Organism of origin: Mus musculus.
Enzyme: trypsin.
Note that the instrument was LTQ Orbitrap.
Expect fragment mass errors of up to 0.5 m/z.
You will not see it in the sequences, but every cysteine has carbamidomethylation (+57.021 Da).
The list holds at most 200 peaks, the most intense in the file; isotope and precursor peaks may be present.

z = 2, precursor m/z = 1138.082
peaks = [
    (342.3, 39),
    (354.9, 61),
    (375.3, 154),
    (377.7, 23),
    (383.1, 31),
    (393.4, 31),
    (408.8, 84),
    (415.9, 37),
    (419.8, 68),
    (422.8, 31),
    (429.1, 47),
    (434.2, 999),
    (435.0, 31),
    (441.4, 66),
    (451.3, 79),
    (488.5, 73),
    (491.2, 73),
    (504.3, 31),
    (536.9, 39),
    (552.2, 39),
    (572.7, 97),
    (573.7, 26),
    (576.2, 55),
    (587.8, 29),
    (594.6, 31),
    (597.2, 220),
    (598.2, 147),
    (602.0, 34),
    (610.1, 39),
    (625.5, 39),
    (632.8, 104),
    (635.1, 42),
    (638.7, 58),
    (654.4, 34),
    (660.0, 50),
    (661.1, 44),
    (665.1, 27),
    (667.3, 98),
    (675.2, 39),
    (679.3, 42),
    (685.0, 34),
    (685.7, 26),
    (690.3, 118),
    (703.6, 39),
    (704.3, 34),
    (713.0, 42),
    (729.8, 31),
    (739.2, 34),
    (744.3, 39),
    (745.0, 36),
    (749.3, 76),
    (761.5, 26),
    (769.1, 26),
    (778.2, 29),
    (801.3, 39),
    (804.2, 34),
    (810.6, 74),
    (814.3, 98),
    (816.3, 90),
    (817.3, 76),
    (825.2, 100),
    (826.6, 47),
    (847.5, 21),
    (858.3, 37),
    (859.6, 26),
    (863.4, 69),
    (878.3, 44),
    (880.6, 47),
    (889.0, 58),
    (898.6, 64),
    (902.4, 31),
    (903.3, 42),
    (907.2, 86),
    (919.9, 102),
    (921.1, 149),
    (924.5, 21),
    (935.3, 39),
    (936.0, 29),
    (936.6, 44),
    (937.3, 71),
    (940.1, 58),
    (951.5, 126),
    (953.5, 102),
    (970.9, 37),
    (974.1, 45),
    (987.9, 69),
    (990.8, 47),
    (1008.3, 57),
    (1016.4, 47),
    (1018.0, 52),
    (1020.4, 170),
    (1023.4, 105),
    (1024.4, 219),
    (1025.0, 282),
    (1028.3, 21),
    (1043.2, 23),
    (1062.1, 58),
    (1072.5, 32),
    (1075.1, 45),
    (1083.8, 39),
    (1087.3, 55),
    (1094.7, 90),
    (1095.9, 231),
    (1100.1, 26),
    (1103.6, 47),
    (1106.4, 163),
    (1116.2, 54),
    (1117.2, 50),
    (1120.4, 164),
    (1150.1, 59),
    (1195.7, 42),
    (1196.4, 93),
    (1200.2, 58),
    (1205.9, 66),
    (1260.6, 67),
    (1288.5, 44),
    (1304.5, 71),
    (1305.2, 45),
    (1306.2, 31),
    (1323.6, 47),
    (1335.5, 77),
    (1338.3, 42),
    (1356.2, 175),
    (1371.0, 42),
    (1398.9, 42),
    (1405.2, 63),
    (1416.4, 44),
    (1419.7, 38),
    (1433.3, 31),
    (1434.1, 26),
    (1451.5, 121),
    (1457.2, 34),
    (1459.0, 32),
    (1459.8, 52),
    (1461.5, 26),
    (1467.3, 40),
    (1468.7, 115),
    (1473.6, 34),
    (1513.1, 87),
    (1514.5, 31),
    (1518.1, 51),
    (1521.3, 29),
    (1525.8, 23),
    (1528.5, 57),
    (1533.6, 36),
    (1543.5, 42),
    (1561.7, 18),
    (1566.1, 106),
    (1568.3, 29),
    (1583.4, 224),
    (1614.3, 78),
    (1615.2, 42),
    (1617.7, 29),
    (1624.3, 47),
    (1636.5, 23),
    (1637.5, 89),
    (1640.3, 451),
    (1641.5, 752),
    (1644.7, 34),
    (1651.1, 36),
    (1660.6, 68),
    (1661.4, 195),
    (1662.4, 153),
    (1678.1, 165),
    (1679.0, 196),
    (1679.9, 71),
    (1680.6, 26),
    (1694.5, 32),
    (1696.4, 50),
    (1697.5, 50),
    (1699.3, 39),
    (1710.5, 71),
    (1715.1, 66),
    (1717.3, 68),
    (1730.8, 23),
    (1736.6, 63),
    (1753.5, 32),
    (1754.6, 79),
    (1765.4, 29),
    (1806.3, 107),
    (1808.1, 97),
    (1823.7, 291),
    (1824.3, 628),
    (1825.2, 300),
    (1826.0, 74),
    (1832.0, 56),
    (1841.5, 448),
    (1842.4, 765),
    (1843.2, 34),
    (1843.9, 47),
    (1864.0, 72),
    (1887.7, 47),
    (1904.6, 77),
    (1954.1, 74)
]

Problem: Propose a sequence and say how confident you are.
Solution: {"VQFFIGDLCNQQDLYPALK[Label:13C(6)]": "99%"}

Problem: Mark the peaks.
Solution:
y4: 434.2
y5 +Y: 597.2
y7 +DL: 825.2
y8 +Q: 953.5
y12: 1468.7
y14 +GD: 1640.3
y17²⁺ +FFI: 1024.4
b3 +VQF: 375.3
b5 +FI: 635.1
b15: 1841.5
y12-NH3: 1451.5
b6-NH3: 675.2
b8-H2O: 902.4
b8-NH3: 903.3
b11-H2O: 1304.5
b14-H2O: 1660.6
b15-H2O: 1823.7
y4 iso1: 435.0

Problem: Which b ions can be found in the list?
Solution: b3, b5 and b15.

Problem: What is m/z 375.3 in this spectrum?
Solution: It is b3 at m/z 375.3: the first 3 residues (VQF), charge 1+.

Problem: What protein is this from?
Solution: Sterol-4-alpha-carboxylate 3-dehydrogenase, decarboxylating (Nsdhl, Q9R1J0), residues 67 to 85.

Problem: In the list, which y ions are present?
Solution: y4, y5, y7, y8, y12, y14 and y17.